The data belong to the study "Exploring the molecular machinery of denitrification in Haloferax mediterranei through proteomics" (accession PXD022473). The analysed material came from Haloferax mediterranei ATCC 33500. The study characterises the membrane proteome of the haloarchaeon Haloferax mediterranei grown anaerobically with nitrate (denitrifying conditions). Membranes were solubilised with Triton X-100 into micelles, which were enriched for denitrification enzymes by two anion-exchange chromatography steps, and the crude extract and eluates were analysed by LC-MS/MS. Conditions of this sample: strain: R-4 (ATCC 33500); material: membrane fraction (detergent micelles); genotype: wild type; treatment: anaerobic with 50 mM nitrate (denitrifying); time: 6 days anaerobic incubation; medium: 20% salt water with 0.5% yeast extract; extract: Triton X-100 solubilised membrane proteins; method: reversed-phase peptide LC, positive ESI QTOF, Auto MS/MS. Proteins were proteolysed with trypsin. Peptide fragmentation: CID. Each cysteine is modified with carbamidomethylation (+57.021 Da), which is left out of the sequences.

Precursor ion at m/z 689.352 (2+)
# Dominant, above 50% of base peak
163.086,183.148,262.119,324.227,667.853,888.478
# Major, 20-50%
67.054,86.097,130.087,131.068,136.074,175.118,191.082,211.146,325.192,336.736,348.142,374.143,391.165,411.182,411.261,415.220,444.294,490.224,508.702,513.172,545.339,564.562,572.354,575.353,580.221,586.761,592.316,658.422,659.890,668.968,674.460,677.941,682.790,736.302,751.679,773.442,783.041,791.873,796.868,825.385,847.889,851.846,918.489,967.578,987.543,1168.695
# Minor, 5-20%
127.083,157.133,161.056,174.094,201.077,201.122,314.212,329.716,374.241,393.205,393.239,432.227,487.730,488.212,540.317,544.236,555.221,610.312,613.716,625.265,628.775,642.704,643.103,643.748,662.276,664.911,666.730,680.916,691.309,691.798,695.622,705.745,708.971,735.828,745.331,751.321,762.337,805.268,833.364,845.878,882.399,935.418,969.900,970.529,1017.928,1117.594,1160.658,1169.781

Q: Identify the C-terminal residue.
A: Arginine (R)

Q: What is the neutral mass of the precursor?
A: Take the m/z, subtract 1.00728, multiply what remains by 2, and you get 1376.689 Da.

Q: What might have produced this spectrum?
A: (carb)-FAEVDDITGIVR, probability 0.90

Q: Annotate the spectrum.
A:
86.097,L/I immonium
163.086,a(1)
175.118,y(1)
191.082,b(1)
262.119,b(2)
329.716,y(6)^2
391.165,b(3)
444.294,y(4)
490.224,b(4)
545.339,y(5)
658.422,y(6)
773.442,y(7)
833.364,b(7)
888.478,y(8)
970.529,y(9)-NH3
987.543,y(9)

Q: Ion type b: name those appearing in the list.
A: b1, b2, b3, b4 and b7.

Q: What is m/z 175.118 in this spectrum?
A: For m/z 175.118, the assignment is y(1): the last residue (R), charge 1+.

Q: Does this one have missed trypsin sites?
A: Missed sites: 0.